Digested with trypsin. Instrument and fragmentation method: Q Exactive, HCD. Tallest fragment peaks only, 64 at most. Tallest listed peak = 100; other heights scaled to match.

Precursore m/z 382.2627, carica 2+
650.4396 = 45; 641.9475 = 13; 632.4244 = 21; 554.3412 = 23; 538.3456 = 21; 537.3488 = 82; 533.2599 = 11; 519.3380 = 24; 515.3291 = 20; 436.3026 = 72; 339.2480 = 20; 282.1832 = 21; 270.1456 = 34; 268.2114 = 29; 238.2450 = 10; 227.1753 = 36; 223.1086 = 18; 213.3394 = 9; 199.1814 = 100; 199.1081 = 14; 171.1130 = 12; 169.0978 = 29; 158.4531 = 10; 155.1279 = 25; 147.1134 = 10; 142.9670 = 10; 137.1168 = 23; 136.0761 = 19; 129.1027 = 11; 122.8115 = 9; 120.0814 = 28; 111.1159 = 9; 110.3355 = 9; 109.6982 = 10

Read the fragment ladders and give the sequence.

Neutral precursor mass: 762.511 Da, from m/z 382.2627 at charge 2+.

With water plus a proton (19.018) as the starting point, the y ladder from the C-terminus reads:
y1 155.1279: +136.1101 = K(+8.01)
y2 268.2114: +113.0835 = L/I
y3 339.2480: +71.0366 = A
y4 436.3026: +97.0546 = P
y5 537.3488: +101.0462 = T
y6 650.4396: +113.0908 = L/I
Subtract the last y ion from the whole peptide (MH+): 113.08 = L/I

The matched sequence, ILTPALK[Label:13C(6)15N(2)], has a theoretical mass of 762.509 Da. Note that the steps do not separate L from I.

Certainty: 99%
Matched peaks: y1-H2O = 137.1168 | y1 = 155.1279 | int. PA = 169.0978 | int. TP-CO = 171.1130 | int. TP = 199.1081 | a2 = 199.1814 | b2 = 227.1753 | y2 = 268.2114 | int. TPA = 270.1456 | int. PAL = 282.1832 | y3 = 339.2480 | y4 = 436.3026 | y5-H2O = 519.3380 | y5 = 537.3488 | y6-H2O = 632.4244 | y6 = 650.4396